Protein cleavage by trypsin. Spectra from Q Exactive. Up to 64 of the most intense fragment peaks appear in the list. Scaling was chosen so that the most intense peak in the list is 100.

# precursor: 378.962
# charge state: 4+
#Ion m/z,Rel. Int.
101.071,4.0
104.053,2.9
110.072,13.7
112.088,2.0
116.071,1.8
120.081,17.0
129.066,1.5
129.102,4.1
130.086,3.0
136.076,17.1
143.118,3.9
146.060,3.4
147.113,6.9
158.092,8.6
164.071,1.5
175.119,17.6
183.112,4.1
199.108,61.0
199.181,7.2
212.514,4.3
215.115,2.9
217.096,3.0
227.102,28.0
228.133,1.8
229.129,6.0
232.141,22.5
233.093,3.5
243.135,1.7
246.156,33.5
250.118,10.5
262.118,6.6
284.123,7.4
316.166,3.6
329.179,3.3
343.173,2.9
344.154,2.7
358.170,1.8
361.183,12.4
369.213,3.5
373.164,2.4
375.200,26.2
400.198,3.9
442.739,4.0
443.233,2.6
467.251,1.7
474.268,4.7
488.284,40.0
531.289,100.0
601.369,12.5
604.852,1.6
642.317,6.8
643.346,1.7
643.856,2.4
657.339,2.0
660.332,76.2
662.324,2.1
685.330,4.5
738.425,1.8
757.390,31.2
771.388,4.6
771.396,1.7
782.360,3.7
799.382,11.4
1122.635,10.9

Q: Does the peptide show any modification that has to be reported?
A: No, there is none to report.

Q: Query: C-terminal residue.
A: The residue is arginine (R).

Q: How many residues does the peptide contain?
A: Peptide length = 12 residues.

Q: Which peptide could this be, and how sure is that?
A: INYLRDHLIEAR [0.99]

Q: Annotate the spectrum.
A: y1 at 175.12, y2 at 246.16, y3 at 375.20, y4 at 488.28, y5 at 601.37, y6 at 738.43, y9 at 1122.64, y10^2 at 643.35, y11^3 at 467.25, b2 at 228.13, y1-NH3 at 158.09, y2-NH3 at 229.13, y3-NH3 at 358.17, b6-H2O at 757.39, H immonium at 110.07, R-NH3 immonium at 112.09, Y immonium at 136.08

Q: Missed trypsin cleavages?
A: The sequence shows 1: after R5.

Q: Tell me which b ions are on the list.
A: b2.

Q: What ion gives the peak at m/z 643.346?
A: m/z 643.346 is y10^2: the last 10 residues (YLRDHLIEAR), charge 2+.

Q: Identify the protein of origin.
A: Aryl-phospho-beta-D-glucosidase BglH (bglH, P40740), residues 389 to 400.